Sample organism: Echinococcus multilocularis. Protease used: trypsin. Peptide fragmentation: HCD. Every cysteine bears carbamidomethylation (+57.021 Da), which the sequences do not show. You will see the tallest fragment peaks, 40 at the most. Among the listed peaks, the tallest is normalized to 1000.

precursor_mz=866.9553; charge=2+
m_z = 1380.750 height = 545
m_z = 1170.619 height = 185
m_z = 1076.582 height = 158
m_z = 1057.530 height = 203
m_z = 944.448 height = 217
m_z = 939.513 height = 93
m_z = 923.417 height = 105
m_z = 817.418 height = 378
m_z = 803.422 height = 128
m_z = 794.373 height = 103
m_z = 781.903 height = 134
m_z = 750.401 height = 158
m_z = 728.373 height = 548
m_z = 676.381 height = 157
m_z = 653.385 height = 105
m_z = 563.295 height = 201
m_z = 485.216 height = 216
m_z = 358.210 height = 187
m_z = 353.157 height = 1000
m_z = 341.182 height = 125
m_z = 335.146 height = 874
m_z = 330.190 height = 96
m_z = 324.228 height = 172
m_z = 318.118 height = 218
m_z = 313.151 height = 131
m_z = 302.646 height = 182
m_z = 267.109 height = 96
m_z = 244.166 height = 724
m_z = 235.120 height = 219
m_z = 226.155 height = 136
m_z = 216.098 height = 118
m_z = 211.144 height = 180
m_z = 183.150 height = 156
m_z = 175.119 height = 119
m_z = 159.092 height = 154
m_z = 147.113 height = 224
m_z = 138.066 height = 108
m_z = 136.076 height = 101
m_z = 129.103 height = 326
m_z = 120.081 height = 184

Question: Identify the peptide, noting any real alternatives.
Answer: SQHPILLSEPSWNPK - secure

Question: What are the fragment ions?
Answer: 129.10: y(1)-18, 147.11: y(1), 159.09: immonium W, 183.15: int PI-28, 211.14: int PI, 216.10: b(2), 226.16: y(2)-18, 235.12: int HP, 244.17: y(2), 324.23: int PIL, 335.15: b(3)-18, 341.18: y(3)-17, 353.16: b(3), 358.21: y(3), 485.22: int PSWN, 563.30: b(5), 653.39: int PILLSE, 676.38: b(6), 728.37: y(6), 750.40: y(13)-18(2+), 944.45: y(8), 1057.53: y(9), 1170.62: y(10), 1380.75: y(12)

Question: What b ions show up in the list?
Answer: b2, b3, b5 and b6.

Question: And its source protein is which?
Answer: Actin 6a (EmuJ_001191400, A0A068Y1J2), residues 96 to 110.

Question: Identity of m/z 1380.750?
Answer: The ion y(12) accounts for m/z 1380.750: the last 12 residues (PILLSEPSWNPK), charge 1+.

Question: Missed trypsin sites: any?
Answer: No, none.